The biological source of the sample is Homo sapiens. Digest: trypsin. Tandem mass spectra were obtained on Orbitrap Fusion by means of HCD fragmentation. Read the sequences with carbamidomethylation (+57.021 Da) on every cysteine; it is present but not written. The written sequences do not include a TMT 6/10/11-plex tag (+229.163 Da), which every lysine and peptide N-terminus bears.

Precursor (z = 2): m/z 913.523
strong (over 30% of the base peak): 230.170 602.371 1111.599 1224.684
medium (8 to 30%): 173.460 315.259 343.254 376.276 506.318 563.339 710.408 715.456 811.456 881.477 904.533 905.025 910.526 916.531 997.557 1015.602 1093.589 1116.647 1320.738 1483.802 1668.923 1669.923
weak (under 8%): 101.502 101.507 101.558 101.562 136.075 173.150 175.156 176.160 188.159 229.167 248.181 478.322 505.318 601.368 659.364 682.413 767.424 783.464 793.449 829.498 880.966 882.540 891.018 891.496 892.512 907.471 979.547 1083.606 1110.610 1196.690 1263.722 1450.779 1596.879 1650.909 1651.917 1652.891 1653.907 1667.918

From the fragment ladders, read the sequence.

Converting the precursor at m/z 913.523 (2+) to neutral mass gives 1825.031 Da.

y series read C-terminus first; origin at water plus a proton (19.018):
y1 376.276: +357.258 = K(+229.16)
y2 505.318: +129.042 = E
y3 602.371: +97.053 = P
y4 715.456: +113.085 = L/I
y5 829.498: +114.042 = N
y6 916.531: +87.033 = S
y7 1015.602: +99.071 = V
y8 1116.647: +101.045 = T
y9 1263.722: +147.075 = F
y10 1320.738: +57.016 = G
y11 1483.802: +163.064 = Y
Subtracting the last y ion from MH+: 342.24 = L/I with the terminal +229.16

For the b series, read from the N-terminus and start from a proton (1.007):
b1 343.254: +342.247 = L/I with the terminal +229.16
b2 506.318: +163.064 = Y
b3 563.339: +57.021 = G
b4 710.408: +147.069 = F
b5 811.456: +101.048 = T
b6 910.526: +99.070 = V
b7 997.557: +87.031 = S
b8 1111.599: +114.042 = N
b9 1224.684: +113.085 = L/I
b11 1450.779: +226.095 = a gap consistent with E + P
Delta (MH+ - H2O - last b): 357.25 = K(+229.16)

matched_peptide = LYGFTVSNIPEK; calculated_mass = 1825.039 Da. The masses do not tell L from I, so that choice is not read from the ladders.

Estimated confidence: 99%
Peak identities: 136.075 = Y immonium; 230.170 = whole tag; 315.259 = a1; 343.254 = b1; 376.276 = y1; 478.322 = a2; 505.318 = y2; 506.318 = b2; 563.339 = b3; 602.371 = y3; 682.413 = a4; 710.408 = b4; 715.456 = y4; 783.464 = a5; 793.449 = b5-H2O; 811.456 = b5; 829.498 = y5; 892.512 = b6-H2O; 910.526 = b6; 916.531 = y6; 979.547 = b7-H2O; 997.557 = b7; 1015.602 = y7; 1083.606 = a8; 1093.589 = b8-H2O; 1111.599 = b8; 1116.647 = y8; 1196.690 = a9; 1224.684 = b9; 1263.722 = y9; 1320.738 = y10; 1450.779 = b11; 1483.802 = y11